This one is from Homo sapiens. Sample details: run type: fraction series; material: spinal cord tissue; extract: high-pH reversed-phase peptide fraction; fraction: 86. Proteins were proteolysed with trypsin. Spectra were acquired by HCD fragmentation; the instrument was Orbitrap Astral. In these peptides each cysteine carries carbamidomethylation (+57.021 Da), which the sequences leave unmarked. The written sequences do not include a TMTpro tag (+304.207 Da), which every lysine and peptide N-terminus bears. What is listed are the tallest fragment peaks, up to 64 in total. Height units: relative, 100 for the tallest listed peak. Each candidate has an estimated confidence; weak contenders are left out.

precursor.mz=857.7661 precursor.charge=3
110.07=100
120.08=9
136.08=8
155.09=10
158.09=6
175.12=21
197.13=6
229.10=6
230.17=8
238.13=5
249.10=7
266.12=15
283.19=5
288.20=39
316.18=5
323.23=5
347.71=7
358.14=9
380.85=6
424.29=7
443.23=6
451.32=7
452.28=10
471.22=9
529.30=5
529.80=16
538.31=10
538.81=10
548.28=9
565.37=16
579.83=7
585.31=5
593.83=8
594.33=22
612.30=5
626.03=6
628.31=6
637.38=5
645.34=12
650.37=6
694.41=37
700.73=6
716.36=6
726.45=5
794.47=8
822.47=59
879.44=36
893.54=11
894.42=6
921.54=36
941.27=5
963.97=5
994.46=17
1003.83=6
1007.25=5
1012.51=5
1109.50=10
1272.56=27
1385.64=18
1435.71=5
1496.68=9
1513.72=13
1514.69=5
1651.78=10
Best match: FLEQVHQLYDDSFPMEIR
Confidence in the match: secure, 99%
Calculated mass: 2570.2800 Da
Precursor error: -1.4 ppm
Matched intensity: 72%
From protein: Signal transducer and activator of transcription 1-alpha/beta (STAT1, P42224)
Taxon: Homo sapiens
Neutral mass: 2570.276 Da
Stretches of unproven order: S12-F13, M15-E16
Fragment annotation: 110.07 (imm. H); 120.08 (imm. F); 136.08 (imm. Y); 158.09 (y1-17); 175.12 (y1); 229.10 (PM internal); 238.13 (HQ-28 internal); 266.12 (HQ internal); 288.20 (y2); 358.14 (PME internal); 424.29 (a1); 452.28 (b1); 471.22 (PMEI internal); 529.80 (b6(2+)); 548.28 (y4); 565.37 (b2); 593.83 (b7(2+)); 628.31 (y5-17); 645.34 (y5); 650.37 (b8(2+)); 694.41 (b3); 794.47 (a4); 822.47 (b4); 879.44 (y7); 893.54 (a5); 921.54 (b5); 994.46 (y8); 1012.51 (b14(2+)); 1109.50 (y9); 1272.56 (y10); 1385.64 (y11); 1496.68 (y12-17)